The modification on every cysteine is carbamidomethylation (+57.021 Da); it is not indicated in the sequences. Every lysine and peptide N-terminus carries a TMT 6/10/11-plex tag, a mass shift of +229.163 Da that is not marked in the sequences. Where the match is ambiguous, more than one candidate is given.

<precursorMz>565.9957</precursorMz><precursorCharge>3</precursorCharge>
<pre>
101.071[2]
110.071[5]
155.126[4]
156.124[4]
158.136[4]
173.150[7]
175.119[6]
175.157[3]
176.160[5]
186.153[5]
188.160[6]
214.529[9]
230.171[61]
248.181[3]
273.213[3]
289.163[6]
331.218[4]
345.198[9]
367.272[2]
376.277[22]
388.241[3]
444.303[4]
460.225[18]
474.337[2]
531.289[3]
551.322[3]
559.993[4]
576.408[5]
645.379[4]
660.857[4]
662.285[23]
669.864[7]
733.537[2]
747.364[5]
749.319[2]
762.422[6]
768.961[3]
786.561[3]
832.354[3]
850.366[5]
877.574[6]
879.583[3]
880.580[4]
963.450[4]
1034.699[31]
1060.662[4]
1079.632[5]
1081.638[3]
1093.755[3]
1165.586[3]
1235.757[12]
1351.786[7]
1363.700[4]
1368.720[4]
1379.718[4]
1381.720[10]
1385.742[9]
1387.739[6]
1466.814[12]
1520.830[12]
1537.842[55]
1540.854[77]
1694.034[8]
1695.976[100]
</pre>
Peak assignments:
376.277: y1
733.537: y2
367.272: y2²⁺
474.337: y4²⁺
1034.699: y5
1351.786: y8
345.198: b1
460.225: b2
662.285: b4
749.319: b5
850.366: b6
963.450: b7
660.857: b8²⁺
832.354: b6-H2O
559.993: precursor-H2O³⁺
1695.976: precursor
230.171: intact tag
Possible identities: {"DDSDSTLKK": 0.99}
Modified residues: only the fixed ones | Elemental formula: C64[13C]12H129N14[15N]3O25 | Monoisotopic mass: 1694.9659 Da | Mass error: -0.4 ppm | Intensity explained: 45% | Bonds covered: 7 of 8 | From protein: Symplekin (SYMPK, Q92797) | Species: Homo sapiens | Order not fixed by the main ion series: S3-D4

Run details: The sample material stems from Homo sapiens. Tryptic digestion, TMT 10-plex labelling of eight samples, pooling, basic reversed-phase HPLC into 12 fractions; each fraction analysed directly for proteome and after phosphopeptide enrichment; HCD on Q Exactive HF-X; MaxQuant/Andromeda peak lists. The proteins underwent trypsin digestion. For these measurements the instrument was Q Exactive HF-X. Peaks come from MaxQuant's processed lists, in which most multiply charged fragments are given as 1+.